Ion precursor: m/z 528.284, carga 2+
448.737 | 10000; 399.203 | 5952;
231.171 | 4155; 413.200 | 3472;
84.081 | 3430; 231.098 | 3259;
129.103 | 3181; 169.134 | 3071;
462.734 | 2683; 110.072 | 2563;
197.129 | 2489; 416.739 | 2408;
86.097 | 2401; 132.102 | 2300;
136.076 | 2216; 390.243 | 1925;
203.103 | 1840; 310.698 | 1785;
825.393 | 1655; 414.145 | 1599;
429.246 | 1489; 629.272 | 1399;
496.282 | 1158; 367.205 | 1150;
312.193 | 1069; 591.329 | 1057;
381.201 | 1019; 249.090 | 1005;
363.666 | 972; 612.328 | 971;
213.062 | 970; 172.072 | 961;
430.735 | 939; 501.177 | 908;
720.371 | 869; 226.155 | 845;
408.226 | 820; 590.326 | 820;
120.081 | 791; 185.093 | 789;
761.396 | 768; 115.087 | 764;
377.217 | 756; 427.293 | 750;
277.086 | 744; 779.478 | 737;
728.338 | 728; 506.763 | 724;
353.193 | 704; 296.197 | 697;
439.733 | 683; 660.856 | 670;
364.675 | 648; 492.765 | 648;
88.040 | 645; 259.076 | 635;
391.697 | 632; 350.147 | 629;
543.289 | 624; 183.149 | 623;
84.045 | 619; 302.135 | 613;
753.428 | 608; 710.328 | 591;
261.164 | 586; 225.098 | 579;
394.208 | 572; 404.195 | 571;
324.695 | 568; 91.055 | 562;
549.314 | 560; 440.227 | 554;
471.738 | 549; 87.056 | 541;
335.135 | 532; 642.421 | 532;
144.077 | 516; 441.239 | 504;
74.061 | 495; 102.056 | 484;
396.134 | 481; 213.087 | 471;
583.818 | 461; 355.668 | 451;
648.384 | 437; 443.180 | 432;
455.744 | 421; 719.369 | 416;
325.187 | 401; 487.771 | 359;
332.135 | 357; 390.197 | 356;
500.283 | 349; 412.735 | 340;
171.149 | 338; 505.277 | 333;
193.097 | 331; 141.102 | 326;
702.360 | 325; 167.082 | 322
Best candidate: M[+15.9949]EHSKPVVL 99%
Modifications: oxidation on M1
Formula: C46H78N12O14S
Calculated monoisotopic mass: 1054.5481 Da
Explained intensity: 35%
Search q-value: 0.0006
Residues the ladder does not order: M1-E2
Assignments: 132.10 -> y1, 231.17 -> y2, 427.29 -> y4, 642.42 -> y6, 779.48 -> y7, 390.24 -> y7 2+, 277.09 -> b2, 414.15 -> b3, 501.18 -> b4, 629.27 -> b5, 363.67 -> b6 2+, 825.39 -> b7, 413.20 -> b7 2+, 462.73 -> b8 2+, 213.09 -> b2-CH4SO, 259.08 -> b2-H2O, 350.15 -> b3-CH4SO, 396.13 -> b3-H2O, 761.40 -> b7-CH4SO, 404.20 -> b7-H2O 2+, 249.09 -> a2, 496.28 -> precursor-CH4SO 2+, 296.20 -> internal-PVV, 353.19 -> internal-HSK, 84.05 -> Imm-E-H2O, 84.08 -> Imm-K-NH3, 86.10 -> Imm-L/I, 102.06 -> Imm-E, 110.07 -> Imm-H

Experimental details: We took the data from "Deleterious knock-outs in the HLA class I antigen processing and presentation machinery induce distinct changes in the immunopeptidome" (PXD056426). Biological source: Homo sapiens. The sample: strain: HAP1; material: cultured cells; extract: HLA class I immunopeptides (W6/32 immunoprecipitation). No protease step here; the peptides were measured undigested. Mass spectrometer: Q Exactive HF. Fragmentation method: HCD.